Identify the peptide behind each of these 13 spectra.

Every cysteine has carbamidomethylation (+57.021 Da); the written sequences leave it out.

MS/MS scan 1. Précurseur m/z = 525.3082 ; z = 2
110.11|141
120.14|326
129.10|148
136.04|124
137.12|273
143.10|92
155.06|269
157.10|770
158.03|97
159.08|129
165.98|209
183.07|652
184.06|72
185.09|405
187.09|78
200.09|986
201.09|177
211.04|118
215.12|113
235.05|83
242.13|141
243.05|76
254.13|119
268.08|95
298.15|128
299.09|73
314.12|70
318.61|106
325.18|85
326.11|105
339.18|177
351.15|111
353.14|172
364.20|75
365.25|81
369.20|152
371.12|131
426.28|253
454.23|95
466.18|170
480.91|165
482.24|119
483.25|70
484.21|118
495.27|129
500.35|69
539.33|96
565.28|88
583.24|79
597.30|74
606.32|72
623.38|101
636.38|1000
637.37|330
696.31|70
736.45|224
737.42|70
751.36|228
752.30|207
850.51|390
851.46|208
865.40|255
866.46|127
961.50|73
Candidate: AQVDPLSALK(+8)
Confidence: confident
Could also be: n/a
Protein: Muskelin (MKLN1, Q9UL63); Precursor neutral mass: 1048.602 Da
What each peak is: y_1 +K(+8) (155.06), y_2 +L (268.08), y_3 +A (339.18), y_4 +S (426.28), y_5 +L (539.33), y_6 +P (636.38), y_7 +D (751.36), y_8 +V (850.51), b_2 +AQ (200.09), b_3 +V (299.09), y_1-H2O (137.12), y_9-NH3 (961.50), b_2-NH3 (183.07), b_6-H2O (606.32), y_6 13C (637.37), y_8 13C (851.46)

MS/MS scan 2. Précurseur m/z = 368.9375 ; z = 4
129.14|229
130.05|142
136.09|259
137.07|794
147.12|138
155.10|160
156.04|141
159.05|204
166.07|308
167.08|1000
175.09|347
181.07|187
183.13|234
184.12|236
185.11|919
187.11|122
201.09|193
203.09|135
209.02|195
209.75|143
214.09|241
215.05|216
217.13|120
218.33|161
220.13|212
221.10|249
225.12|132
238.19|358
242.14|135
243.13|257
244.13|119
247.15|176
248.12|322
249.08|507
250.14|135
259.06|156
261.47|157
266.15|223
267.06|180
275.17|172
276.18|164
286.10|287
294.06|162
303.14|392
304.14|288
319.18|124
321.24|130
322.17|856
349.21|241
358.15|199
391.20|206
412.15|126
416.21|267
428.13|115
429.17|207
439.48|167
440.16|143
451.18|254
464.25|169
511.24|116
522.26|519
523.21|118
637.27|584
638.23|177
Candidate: TK(+8)EPIQMDAEHR(+10)
Confidence: confident
Could also be: n/a
Protein: HAUS augmin-like complex subunit 6 (HAUS6, Q7Z4H7); Precursor neutral mass: 1471.721 Da
What each peak is: y_1 +R(+10) (185.11), y_2 +H (322.17), y_3 +E (451.18), y_4 +A (522.26), y_5 +D (637.27), b_2 +TK(+8) (238.19), b_3++ +E (184.12), b_4 +P (464.25), y_1-H2O (167.08), b_2-H2O (220.13), b_2-NH3 (221.10), b_3-H2O (349.21), y_4 13C (523.21), y_5 13C (638.23)

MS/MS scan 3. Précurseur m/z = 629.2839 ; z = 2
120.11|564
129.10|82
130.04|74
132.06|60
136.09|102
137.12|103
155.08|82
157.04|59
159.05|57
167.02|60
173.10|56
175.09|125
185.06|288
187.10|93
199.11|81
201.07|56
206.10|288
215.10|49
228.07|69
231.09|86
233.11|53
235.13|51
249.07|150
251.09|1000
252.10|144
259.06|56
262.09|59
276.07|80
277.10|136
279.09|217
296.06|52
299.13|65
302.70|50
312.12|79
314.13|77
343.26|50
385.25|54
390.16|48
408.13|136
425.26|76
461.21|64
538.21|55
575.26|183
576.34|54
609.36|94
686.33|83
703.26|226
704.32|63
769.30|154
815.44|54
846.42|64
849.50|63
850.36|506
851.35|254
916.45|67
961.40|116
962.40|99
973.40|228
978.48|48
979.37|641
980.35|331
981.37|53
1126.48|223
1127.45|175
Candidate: MFEFQNFER(+10)
Confidence: confident
Could also be: n/a
Protein: Mitofusin-2 (MFN2, O95140); Precursor neutral mass: 1256.553 Da
What each peak is: y_1 +R(+10) (185.06), y_2 +E (314.13), y_3 +F (461.21), y_4 +N (575.26), y_5 +Q (703.26), y_6 +F (850.36), y_7 +E (979.37), y_8 +F (1126.48), b_2 +MF (279.09), b_3 +E (408.13), y_1-H2O (167.02), y_2-H2O (296.06), y_5-NH3 (686.33), y_7-H2O (961.40), b_2-NH3 (262.09), b_3-H2O (390.16), b_4-NH3 (538.21), a_2 (251.09), a_6 (769.30), a_7 (916.45), imm F (120.11), y_4 13C (576.34), y_5 13C (704.32), y_6 13C (851.35), y_7 13C (980.35), y_8 13C (1127.45)

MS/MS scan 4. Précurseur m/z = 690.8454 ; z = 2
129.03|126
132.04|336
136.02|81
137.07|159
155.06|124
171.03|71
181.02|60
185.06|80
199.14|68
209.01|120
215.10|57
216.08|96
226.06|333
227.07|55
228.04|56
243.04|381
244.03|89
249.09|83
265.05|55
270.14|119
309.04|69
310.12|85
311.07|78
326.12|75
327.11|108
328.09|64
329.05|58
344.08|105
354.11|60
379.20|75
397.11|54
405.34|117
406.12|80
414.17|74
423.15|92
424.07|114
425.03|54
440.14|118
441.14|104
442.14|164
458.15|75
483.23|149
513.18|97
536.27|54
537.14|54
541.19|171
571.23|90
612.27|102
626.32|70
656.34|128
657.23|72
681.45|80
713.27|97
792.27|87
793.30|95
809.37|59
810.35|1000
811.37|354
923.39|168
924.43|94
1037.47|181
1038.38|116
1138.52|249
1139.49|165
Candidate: NQTNLPTENVDK(+8)
Confidence: confident
Could also be: n/a
Protein: TRPM8 channel-associated factor 1 (TCAF1, Q9Y4C2); Precursor neutral mass: 1379.676 Da
What each peak is: y_1 +K(+8) (155.06), y_2 +D (270.14), y_4 +NV (483.23), y_5 +E (612.27), y_6 +T (713.27), y_7 +P (810.35), y_8 +L (923.39), y_9 +N (1037.47), y_10 +T (1138.52), b_2 +NQ (243.04), b_3 +T (344.08), b_4 +N (458.15), b_5 +L (571.23), y_1-H2O (137.07), y_7-NH3 (793.30), b_2-NH3 (226.06), b_3-H2O (326.12), b_3-NH3 (327.11), b_4-H2O (440.14), a_2 (215.10), y_7 13C (811.37), y_8 13C (924.43), y_9 13C (1038.38), y_10 13C (1139.49)

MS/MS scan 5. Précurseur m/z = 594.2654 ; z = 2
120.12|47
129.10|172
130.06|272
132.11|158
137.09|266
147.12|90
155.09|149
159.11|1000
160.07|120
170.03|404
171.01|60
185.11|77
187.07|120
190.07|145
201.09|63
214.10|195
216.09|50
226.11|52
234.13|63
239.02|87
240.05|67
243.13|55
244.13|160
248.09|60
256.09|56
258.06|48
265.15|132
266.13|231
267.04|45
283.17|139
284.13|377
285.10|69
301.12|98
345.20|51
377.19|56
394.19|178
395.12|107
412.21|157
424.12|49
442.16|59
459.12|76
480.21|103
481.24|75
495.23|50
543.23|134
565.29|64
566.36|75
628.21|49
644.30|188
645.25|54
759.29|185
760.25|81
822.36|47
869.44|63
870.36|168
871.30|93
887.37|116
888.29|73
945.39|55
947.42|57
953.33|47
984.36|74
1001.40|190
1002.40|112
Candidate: WNQDTMEQK(+8)
Confidence: confident
Could also be: n/a
Protein: Splicing factor 1 (SF1, Q15637); Precursor neutral mass: 1186.516 Da
What each peak is: y_1 +K(+8) (155.09), y_2 +Q (283.17), y_3 +E (412.21), y_4 +M (543.23), y_5 +T (644.30), y_6 +D (759.29), y_7 +Q (887.37), y_8 +N (1001.40), b_2 +WN (301.12), b_5 +QDT (645.25), y_1-H2O (137.09), y_2-H2O (265.15), y_2-NH3 (266.13), y_3-H2O (394.19), y_7-H2O (869.44), y_7-NH3 (870.36), y_8-NH3 (984.36), b_2-NH3 (284.13), b_5-NH3 (628.21), y_6 13C (760.25), y_7-NH3 13C (871.30), y_8 13C (1002.40)

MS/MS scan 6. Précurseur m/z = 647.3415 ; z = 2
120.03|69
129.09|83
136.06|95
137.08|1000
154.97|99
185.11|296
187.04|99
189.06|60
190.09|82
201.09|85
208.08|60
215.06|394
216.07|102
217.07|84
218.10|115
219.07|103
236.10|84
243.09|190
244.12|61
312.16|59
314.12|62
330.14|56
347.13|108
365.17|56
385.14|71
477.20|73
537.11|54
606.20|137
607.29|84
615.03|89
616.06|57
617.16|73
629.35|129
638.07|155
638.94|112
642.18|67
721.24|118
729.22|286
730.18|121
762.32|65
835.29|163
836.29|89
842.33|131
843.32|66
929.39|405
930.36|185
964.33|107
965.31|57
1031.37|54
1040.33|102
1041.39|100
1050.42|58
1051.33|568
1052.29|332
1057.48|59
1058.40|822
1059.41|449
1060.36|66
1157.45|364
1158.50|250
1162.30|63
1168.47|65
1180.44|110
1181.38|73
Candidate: K(+8)VESLSQEAER(+10)
Confidence: confident
Could also be: n/a
Protein: Charged multivesicular body protein 7 (CHMP7, Q8WUX9); Precursor neutral mass: 1292.668 Da
What each peak is: y_1 +R(+10) (185.11), y_2 +E (314.12), y_3 +A (385.14), y_5 +QE (642.18), y_6 +S (729.22), y_7 +L (842.33), y_8 +S (929.39), y_9 +E (1058.40), y_10 +V (1157.45), b_2 +K(+8)V (236.10), b_3 +E (365.17), y_9-H2O (1040.33), b_2-H2O (218.10), b_3-H2O (347.13), b_7-H2O (762.32), a_2 (208.08), prec-H2O++ (638.07), y_6 13C (730.18), y_7 13C (843.32), y_8 13C (930.36), y_9 13C (1059.41), y_10 13C (1158.50)

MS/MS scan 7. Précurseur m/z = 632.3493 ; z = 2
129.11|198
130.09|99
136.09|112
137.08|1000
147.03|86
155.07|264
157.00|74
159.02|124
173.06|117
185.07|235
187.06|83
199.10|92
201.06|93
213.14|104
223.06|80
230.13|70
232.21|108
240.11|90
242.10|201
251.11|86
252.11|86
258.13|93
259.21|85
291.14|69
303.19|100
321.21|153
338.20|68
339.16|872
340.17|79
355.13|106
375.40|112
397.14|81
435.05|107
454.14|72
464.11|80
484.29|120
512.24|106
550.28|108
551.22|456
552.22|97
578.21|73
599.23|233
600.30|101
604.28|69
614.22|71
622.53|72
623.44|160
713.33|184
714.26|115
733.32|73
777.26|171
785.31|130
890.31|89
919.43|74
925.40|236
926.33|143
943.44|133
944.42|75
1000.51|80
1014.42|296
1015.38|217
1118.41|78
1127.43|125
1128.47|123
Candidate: K(+8)LASAAYPDPSK(+8)
Confidence: confident
Could also be: n/a
Protein: Tyrosine--tRNA ligase, cytoplasmic (YARS1, P54577); Precursor neutral mass: 1262.684 Da
What each peak is: y_1 +K(+8) (155.07), y_2 +S (242.10), y_3 +P (339.16), y_4 +D (454.14), y_5 +P (551.22), y_6 +Y (714.26), y_7 +A (785.31), y_9 +SA (943.44), y_10 +A (1014.42), y_11 +L (1127.43), b_3 +K(+8)LA (321.21), b_6 +SAA (550.28), b_7 +Y (713.33), b_9 +PD (925.40), y_1-H2O (137.08), b_2-H2O (232.21), b_3-H2O (303.19), prec-H2O++ (623.44), imm Y (136.09), y_5 13C (552.22), y_9 13C (944.42), y_10 13C (1015.38)

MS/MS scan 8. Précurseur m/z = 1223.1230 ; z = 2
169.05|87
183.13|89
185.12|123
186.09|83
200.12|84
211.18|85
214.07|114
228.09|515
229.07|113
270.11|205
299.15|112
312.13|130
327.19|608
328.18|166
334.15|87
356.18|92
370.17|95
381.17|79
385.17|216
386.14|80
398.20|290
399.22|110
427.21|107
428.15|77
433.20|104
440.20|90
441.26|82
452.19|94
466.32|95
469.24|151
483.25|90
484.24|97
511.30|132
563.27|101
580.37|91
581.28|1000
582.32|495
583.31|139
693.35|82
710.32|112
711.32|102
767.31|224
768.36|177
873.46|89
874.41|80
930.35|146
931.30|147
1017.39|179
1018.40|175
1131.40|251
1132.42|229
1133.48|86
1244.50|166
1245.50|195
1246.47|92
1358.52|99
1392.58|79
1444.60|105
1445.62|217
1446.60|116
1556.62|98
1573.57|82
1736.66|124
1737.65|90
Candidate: INVLAAQYQSLLNSYGEPVDDK(+8)
Confidence: confident
Could also be: n/a
Protein: Dynamin-1-like protein (DNM1L, O00429); Precursor neutral mass: 2444.231 Da
What each peak is: y_2 +DK(+8) (270.11), y_3 +D (385.17), y_4 +V (484.24), y_5 +P (581.28), y_7 +GE (767.31), y_8 +Y (930.35), y_9 +S (1017.39), y_10 +N (1131.40), y_11 +L (1244.50), y_13 +SL (1444.60), b_2 +IN (228.09), b_3 +V (327.19), b_4 +L (440.20), b_5 +A (511.30), b_8 +AQY (873.46), y_5-H2O (563.27), b_2-NH3 (211.18), b_7-NH3 (693.35), a_2 (200.12), a_3 (299.15), a_5 (483.25), y_6 or b_7 (710.32), y_3 13C (386.14)

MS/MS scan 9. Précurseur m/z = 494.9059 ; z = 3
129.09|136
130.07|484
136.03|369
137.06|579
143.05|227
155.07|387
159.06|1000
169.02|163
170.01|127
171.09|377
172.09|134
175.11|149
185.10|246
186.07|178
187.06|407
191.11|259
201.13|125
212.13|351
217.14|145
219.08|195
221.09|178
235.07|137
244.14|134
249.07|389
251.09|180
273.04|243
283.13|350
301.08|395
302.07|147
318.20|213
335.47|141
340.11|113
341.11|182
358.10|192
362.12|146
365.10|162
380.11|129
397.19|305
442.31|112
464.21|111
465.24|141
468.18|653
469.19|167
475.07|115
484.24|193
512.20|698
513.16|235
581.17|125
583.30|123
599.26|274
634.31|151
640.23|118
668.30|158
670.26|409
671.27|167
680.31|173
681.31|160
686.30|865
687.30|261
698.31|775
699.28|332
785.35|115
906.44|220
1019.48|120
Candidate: HYGPGWVSMANAGK(+8)
Confidence: confident
Could also be: n/a
Protein: Peptidyl-prolyl cis-trans isomerase B (PPIB, P23284); Precursor neutral mass: 1481.696 Da
What each peak is: y_1 +K(+8) (155.07), y_2 +G (212.13), y_3 +A (283.13), y_4 +N (397.19), y_5 +A (468.18), y_6 +M (599.26), y_7 +S (686.30), y_8 +V (785.35), b_2 +HY (301.08), b_3 +G (358.10), b_5 +PG (512.20), b_6 +W (698.31), y_1-H2O (137.06), y_4-NH3 (380.11), y_7-H2O (668.30), b_3-H2O (340.11), b_6-H2O (680.31), a_2 (273.04), a_5 (484.24), imm Y (136.03), imm W (159.06), y_5 13C (469.19), b_5 13C (513.16), y_7 13C (687.30), b_6 13C (699.28)

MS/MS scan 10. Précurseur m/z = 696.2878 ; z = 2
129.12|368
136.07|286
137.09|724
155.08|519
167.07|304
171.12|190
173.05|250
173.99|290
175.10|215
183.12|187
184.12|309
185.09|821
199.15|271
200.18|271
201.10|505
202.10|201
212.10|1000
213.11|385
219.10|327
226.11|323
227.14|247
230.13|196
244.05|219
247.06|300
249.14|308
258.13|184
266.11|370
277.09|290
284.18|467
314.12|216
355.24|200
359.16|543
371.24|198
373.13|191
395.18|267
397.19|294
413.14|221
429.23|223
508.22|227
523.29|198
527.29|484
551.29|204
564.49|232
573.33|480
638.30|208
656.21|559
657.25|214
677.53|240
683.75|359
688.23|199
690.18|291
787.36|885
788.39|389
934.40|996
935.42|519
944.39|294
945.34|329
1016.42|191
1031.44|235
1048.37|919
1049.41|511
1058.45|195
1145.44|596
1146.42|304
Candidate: MDPNFMENEEK(+8)
Confidence: confident
Could also be: n/a
Protein: Pre-mRNA-splicing factor CWC22 homolog (CWC22, Q9HCG8); Precursor neutral mass: 1390.561 Da
What each peak is: y_1 +K(+8) (155.08), y_2 +E (284.18), y_3 +E (413.14), y_4 +N (527.29), y_5 +E (656.21), y_6 +M (787.36), y_7 +F (934.40), y_8 +N (1048.37), y_9 +P (1145.44), y_9++ (573.33), b_2 +MD (247.06), y_1-H2O (137.09), y_3-H2O (395.18), y_5-H2O (638.30), y_8-NH3 (1031.44), a_2 (219.10), y_5 13C (657.25), y_6 13C (788.39), y_7 13C (935.42), y_8 13C (1049.41), y_9 13C (1146.42)

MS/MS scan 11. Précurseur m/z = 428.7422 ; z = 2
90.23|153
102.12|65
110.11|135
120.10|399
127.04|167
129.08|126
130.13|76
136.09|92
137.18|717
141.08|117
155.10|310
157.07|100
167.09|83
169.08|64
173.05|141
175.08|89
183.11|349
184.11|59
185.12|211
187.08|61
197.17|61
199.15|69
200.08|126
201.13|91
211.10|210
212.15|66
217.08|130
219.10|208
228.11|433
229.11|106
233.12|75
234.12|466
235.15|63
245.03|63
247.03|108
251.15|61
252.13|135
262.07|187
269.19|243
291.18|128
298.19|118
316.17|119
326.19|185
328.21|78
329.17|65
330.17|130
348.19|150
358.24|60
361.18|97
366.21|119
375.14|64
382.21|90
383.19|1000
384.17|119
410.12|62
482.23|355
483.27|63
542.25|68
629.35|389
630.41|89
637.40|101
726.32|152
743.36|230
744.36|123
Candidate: INFVGGNK(+8)
Confidence: confident
Could also be: n/a
Protein: Zinc finger RNA-binding protein (ZFR, Q96KR1); Precursor neutral mass: 855.470 Da
What each peak is: y_1 +K(+8) (155.10), y_2 +N (269.19), y_3 +G (326.19), y_4 +G (383.19), y_5 +V (482.23), y_6 +F (629.35), y_7 +N (743.36), b_2 +IN (228.11), b_3 +F (375.14), y_1-H2O (137.18), y_2-H2O (251.15), y_2-NH3 (252.13), y_4-NH3 (366.21), y_7-NH3 (726.32), b_2-NH3 (211.10), b_3-NH3 (358.24), a_2 (200.08), imm F (120.10), y_4 13C (384.17), y_5 13C (483.27), y_6 13C (630.41), y_7 13C (744.36)

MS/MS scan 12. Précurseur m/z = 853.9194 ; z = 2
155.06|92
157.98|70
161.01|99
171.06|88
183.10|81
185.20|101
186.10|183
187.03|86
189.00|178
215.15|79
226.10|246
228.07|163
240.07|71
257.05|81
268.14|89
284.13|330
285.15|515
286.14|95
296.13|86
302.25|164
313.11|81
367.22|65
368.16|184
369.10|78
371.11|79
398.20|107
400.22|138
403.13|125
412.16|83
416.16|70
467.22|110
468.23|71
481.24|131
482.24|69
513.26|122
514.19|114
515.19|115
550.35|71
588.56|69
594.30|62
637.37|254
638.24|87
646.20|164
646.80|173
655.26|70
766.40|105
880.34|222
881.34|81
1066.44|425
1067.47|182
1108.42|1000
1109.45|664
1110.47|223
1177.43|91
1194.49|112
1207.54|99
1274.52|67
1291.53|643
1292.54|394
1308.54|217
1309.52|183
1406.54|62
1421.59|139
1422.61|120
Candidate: STLNPQWNESFTFK(+8)
Confidence: confident
Could also be: n/a
Protein: Protein kinase C alpha type (PRKCA, P17252); Precursor neutral mass: 1705.824 Da
What each peak is: y_1 +K(+8) (155.06), y_3 +TF (403.13), y_4 +F (550.35), y_5 +S (637.37), y_6 +E (766.40), y_7 +N (880.34), y_8 +W (1066.44), y_9 +Q (1194.49), y_10 +P (1291.53), y_10++ (646.20), b_2 +ST (189.00), b_4 +LN (416.16), b_5 +P (513.26), y_9-NH3 (1177.43), y_10-NH3 (1274.52), b_2-H2O (171.06), b_4-H2O (398.20), a_2 (161.01), b_3-H2O or y_2-H2O (284.13), y_2 or b_3 (302.25), y_5 13C (638.24), y_7 13C (881.34), y_8 13C (1067.47), y_10 13C (1292.54)

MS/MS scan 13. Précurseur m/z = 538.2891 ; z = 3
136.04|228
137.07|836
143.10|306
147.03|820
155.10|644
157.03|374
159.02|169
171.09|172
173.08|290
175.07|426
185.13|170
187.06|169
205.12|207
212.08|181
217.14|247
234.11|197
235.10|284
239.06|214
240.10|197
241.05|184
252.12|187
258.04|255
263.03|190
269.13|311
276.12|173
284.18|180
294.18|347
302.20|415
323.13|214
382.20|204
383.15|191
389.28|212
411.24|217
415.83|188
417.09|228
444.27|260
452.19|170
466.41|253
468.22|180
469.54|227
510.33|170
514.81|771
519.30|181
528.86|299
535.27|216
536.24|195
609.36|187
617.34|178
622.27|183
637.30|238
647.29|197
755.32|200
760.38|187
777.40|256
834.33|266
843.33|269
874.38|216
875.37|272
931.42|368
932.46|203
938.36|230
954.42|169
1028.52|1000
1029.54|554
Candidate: SSTATHPPGPAVQLNK(+8)
Confidence: confident
Could also be: n/a
Protein: Ribosomal RNA processing protein 1 homolog B (RRP1B, Q14684); Precursor neutral mass: 1611.845 Da
What each peak is: y_1 +K(+8) (155.10), y_2 +N (269.13), y_3 +L (382.20), y_4 +Q (510.33), y_5 +V (609.36), y_7 +PA (777.40), y_8 +G (834.33), y_9 +P (931.42), y_9++ (466.41), y_10 +P (1028.52), y_10++ (514.81), b_2 +SS (175.07), b_3 +T (276.12), y_1-H2O (137.07), y_2-NH3 (252.12), y_7-NH3 (760.38), b_2-H2O (157.03), b_3-H2O (258.04), a_2 (147.03), y_7++ or y_11+++ (389.28), y_9 13C (932.46), y_10 13C (1029.54)

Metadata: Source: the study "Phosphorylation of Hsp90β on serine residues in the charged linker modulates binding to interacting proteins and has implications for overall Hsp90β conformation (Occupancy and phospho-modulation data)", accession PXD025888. Organism of origin: Homo sapiens. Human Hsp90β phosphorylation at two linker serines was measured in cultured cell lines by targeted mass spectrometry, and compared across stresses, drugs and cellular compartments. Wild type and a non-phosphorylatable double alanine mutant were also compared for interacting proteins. Tandem mass spectra were obtained on Orbitrap Fusion. Fragment masses are of low resolution, good to about 0.5 m/z.